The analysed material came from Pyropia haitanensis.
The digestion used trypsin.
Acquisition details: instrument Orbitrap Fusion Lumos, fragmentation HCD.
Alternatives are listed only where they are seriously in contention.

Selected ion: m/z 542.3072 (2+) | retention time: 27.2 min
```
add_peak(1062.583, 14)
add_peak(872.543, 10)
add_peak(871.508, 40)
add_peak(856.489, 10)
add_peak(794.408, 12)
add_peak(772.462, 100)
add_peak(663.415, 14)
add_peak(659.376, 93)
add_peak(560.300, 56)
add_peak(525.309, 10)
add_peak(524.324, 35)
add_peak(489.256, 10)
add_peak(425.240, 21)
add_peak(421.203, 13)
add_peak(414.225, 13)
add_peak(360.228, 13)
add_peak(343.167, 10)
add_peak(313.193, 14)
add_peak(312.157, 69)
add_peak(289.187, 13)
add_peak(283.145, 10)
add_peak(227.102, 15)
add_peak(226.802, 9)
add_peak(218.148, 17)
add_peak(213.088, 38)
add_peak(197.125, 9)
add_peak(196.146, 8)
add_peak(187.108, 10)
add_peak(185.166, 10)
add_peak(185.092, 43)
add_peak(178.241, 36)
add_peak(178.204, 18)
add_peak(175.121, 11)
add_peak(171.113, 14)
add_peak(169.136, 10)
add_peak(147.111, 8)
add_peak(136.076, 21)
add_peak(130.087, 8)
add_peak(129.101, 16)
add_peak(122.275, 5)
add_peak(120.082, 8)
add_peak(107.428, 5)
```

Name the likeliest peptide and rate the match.
DPVLVAEAAAK
P(correct): 99%

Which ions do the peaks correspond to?
129.10 (y1-18) | 130.09 (y1-17) | 147.11 (y1) | 171.11 (int(VA)) | 185.09 (a2) | 213.09 (b2) | 218.15 (y2) | 289.19 (y3) | 312.16 (b3) | 360.23 (y4) | 425.24 (b4) | 560.30 (y6) | 659.38 (y7) | 772.46 (y8) | 871.51 (y9)

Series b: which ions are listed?
b2, b3 and b4.

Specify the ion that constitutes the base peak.
m/z 772.462 corresponds to y8, i.e. the last 8 residues (LVAEAAAK), charge 1+.